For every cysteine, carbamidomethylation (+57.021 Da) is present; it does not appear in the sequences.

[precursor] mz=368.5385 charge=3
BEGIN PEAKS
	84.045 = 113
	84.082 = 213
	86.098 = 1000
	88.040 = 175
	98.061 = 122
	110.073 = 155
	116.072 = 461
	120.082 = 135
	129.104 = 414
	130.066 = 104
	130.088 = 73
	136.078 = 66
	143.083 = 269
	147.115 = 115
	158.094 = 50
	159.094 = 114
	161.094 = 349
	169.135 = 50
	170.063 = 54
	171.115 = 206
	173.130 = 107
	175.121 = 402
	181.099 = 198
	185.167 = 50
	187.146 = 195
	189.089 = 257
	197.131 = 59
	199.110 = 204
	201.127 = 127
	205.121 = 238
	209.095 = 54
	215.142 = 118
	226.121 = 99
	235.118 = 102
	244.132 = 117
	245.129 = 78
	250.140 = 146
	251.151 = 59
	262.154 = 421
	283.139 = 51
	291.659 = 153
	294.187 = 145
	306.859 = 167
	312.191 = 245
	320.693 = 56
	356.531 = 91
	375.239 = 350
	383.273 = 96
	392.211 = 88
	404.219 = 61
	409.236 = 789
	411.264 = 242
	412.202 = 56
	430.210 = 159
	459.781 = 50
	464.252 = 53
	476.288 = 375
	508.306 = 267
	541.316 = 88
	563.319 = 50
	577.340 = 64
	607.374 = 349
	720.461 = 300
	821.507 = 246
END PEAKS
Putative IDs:
1) DKWPTTLSR - firm, 98%
Modified residues: none; Elemental formula: C49H78N14O15; Calculated monoisotopic mass: 1102.5771 Da; Precursor mass error: +15.0 ppm; Intensity explained: 31%; Backbone bonds with an ion: 7 of 8; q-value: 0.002; Protein: Progranulin (GRN, P28799); Organism: Homo sapiens; Neutral mass: 1102.594 Da; Cleavage: one end was not made by the enzyme; Stretches of unproven order: D1-K2
What each peak is: {"y1+": 175.121, "y2+": 262.154, "y3+": 375.239, "y4+": 476.288, "y5+": 577.340, "b2+": 244.132, "b3+": 430.210, "y1-NH3+": 158.094, "y2-NH3+": 245.129, "b2-H2O+": 226.121, "b3-H2O+": 412.202, "a1+": 88.040, "Imm-K-NH3": 84.082, "Imm-L/I": 86.098, "Imm-W": 159.094}

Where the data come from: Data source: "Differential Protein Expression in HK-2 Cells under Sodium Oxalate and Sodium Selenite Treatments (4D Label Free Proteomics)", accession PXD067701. Taxonomy: Homo sapiens. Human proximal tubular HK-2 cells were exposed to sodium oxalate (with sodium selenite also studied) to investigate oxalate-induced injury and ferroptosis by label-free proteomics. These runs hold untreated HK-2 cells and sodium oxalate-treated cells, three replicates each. Sample details: strain: HK-2; material: cells; treatment: sodium oxalate. Enzyme: trypsin. The measurements used Q Exactive as the mass spectrometer and HCD for fragmentation.